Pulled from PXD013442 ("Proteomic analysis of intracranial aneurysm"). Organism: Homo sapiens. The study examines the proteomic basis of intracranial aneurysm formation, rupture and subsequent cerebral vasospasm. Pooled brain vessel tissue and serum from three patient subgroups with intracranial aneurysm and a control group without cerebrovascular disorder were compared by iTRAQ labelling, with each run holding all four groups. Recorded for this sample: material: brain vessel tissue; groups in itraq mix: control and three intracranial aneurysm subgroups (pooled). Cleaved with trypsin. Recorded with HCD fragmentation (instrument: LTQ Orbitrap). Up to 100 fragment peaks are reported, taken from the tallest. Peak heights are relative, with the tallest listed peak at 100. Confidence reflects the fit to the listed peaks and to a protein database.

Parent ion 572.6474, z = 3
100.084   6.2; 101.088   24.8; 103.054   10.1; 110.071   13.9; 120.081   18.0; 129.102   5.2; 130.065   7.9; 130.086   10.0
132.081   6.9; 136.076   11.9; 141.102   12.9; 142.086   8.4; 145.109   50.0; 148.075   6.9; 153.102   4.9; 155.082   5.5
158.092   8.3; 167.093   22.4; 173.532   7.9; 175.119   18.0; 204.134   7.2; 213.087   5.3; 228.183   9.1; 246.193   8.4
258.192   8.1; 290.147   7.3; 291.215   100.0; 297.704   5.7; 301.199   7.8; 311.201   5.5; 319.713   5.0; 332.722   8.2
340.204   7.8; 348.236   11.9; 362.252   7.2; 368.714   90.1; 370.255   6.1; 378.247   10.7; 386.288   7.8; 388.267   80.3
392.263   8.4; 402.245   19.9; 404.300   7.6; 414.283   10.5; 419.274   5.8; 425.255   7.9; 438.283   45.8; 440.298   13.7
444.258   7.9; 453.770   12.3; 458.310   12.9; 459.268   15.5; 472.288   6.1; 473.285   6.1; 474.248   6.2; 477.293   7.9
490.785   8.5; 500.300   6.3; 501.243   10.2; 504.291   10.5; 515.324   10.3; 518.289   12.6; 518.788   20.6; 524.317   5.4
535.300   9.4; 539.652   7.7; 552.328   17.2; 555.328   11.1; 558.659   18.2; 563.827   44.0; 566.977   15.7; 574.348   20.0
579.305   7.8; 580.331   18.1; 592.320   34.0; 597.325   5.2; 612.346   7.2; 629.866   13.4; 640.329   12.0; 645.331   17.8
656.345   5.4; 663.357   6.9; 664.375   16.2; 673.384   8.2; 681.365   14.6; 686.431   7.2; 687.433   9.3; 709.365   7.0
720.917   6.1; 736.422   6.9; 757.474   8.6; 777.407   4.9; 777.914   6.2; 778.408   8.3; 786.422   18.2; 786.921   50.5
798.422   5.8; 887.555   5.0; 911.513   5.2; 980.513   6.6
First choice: [+144.1021]-FK[+144.1021]D[+57.0215]LGEENFK[+144.1021]
Certainty: 70%
Runners-up: something unlisted, 30%
Neutral mass: 1714.920 Da
What each peak is: imm. F 120.081, intact tag 145.109, y1 291.215, b3^2 368.714, b4^2 425.255, y2 438.283, b5^2 453.770, b6^2 518.289, y3-NH3 535.300, y3 552.328, precursor-NH3^3 566.977, y4-H2O 663.357, y4 681.365, b3 736.422, y7 980.513